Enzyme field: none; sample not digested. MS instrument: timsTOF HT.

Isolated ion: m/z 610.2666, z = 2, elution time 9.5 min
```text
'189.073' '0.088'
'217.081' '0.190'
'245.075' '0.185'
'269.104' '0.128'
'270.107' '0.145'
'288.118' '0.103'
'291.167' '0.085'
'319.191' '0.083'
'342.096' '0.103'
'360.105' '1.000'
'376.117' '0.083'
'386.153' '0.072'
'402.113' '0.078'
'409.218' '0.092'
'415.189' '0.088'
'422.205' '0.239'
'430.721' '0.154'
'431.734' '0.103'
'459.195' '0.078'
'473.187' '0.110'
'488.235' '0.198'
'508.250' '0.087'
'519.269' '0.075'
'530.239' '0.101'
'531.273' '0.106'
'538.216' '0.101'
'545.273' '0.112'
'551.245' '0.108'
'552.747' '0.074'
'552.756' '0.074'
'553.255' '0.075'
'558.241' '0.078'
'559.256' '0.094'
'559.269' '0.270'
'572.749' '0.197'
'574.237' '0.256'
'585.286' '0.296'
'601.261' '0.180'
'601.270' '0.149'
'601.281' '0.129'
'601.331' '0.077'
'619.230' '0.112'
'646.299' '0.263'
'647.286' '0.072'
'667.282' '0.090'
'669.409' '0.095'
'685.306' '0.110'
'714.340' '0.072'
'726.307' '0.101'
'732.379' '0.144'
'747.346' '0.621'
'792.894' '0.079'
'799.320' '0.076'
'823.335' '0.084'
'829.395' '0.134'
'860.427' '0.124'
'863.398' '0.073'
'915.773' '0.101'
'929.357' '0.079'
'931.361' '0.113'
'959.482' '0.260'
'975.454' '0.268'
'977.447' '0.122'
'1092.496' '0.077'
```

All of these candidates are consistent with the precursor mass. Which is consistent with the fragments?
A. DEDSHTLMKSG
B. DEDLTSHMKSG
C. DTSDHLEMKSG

Candidate B. b and y ions matched to peaks: 11 for A, 16 for B and 7 for C.

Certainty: very high, 99%
What each peak is:
217.08 a2
245.08 b2
291.17 y3
342.10 b3-H2O
360.11 b3
422.21 y4
430.72 y8++
473.19 b4
488.24 y9++
552.76 y10++
553.26 y10++ isotope
559.27 y5
572.75 b10++
574.24 b5
601.26 prec-H2O++
646.30 y6
747.35 y7
860.43 y8
929.36 b8
975.45 y9